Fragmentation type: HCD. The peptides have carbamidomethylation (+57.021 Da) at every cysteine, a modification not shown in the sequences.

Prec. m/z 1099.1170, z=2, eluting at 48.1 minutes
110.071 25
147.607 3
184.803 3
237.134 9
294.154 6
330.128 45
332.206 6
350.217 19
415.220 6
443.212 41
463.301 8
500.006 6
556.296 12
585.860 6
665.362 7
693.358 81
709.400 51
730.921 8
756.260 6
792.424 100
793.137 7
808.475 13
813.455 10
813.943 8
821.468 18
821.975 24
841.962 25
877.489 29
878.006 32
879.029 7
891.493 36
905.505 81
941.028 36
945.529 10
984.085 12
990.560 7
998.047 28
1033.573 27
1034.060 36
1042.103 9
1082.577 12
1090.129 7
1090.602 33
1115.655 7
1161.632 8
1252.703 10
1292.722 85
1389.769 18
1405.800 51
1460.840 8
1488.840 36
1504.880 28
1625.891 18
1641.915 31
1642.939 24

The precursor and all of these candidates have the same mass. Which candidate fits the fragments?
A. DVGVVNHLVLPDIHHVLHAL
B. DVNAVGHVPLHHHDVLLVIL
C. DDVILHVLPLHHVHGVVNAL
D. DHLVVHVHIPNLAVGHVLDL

Answer: C
Tally of matched b and y ions: 2 for A, 3 for B, 28 for C and 1 for D.

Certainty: 0.99
Fragment ions:
* 792.424 = b7+
* 1292.722 = y12+
* 905.505 = b8+
* 693.358 = b6+
* 709.400 = y7+
* 1405.800 = y13+
* 330.128 = b3+
* 443.212 = b4+
* 941.028 = b17++
* 1488.840 = b13+
* 891.493 = b16++
* 1090.602 = precursor-NH3++
* 878.006 = y16++
* 1641.915 = y15+
* 1504.880 = y14+
* 998.047 = b18++
* 1033.573 = b19++
* 841.962 = b15++
* 110.071 = Imm-H
* 821.975 = y15++ M+1
* 350.217 = internal LHV
* 1389.769 = b12+
* 1625.891 = b14+
* 821.468 = y15++
* 808.475 = y8+
* 1082.577 = y10+
* 556.296 = b5+
* 984.085 = y18++
* 813.455 = b14++
* 1252.703 = b11+
* 945.529 = y9+
* 237.134 = internal HV
* 463.301 = internal VILH
* 1460.840 = a13+
* 1090.129 = precursor-H2O++
* 665.362 = a6+
* 1115.655 = b10+
* 415.220 = a4+
* 294.154 = internal VHG